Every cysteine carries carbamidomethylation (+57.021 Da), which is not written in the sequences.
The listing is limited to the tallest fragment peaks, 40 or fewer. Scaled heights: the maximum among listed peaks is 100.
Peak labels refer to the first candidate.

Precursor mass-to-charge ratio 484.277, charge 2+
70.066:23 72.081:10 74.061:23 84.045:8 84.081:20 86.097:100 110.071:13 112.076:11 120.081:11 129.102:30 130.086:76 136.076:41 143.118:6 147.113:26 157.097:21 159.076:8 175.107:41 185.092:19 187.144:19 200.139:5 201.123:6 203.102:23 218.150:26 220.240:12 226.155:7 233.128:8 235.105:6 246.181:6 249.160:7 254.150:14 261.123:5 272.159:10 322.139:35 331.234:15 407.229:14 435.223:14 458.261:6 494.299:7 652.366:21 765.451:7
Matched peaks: 147.113 y1, 218.150 y2, 331.234 y3, 494.299 y4, 652.366 y6, 765.451 y7, 203.102 b2, 129.102 y1-H2O, 130.086 y1-NH3, 200.139 y2-H2O, 201.123 y2-NH3, 185.092 b2-H2O, 74.061 a1, 175.107 a2, 159.076 internal SA, 235.105 internal AY, 254.150 internal ISA-H2O, 272.159 internal ISA, 322.139 internal SAY, 435.223 internal ISAY, 84.081 Imm-K-NH3, 86.097 Imm-L/I, 136.076 Imm-Y
Matches:
- TTISAYIAK (secure, 99%)
Calculated mass: 966.5386 Da | Explained intensity: 76% | Bonds covered: 6 of 8 | Protein's organism: Plasmodium falciparum | Stretches of unproven order: S4-A5

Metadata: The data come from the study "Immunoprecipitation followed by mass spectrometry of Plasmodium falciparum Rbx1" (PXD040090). Sampled organism(s): Plasmodium falciparum 3D7. Proteolytic enzyme: trypsin. Recorded with HCD fragmentation (instrument: Q Exactive HF).